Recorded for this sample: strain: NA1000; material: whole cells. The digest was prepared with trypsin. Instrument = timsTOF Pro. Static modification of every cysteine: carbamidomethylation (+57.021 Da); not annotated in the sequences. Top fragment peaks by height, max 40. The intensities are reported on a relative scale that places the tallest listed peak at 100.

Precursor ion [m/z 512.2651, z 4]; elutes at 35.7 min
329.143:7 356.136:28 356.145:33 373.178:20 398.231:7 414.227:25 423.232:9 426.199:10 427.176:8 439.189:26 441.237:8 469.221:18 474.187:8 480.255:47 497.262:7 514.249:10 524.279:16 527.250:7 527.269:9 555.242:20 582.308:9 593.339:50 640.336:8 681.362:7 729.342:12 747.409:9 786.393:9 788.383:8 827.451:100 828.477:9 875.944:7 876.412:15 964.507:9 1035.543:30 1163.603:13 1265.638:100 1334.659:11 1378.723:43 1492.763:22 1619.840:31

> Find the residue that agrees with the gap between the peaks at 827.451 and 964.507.
Measured gap 137.056 versus residue mass 137.059: a match to histidine (H).

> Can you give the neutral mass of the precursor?
Multiplying (m/z − 1.00728) by 4 gives a neutral mass of 2045.031 Da.

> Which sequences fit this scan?
* AGAPEEILTEAHPHIGTFR: confident

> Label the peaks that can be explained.
y11 at 1265.638 | y7 at 827.451 | y5 at 593.339 | y4 at 480.255 | y12 at 1378.723 | internal-PEE at 356.145 | y9 at 1035.543 | internal-TEAH at 439.189 | y7²⁺ at 414.227 | b6 at 555.242 | b5 at 426.199 | internal-PEEIL at 582.308 | y3 at 423.232 | y8 at 964.507 | y12-NH3²⁺ at 681.362

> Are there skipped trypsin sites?
None present.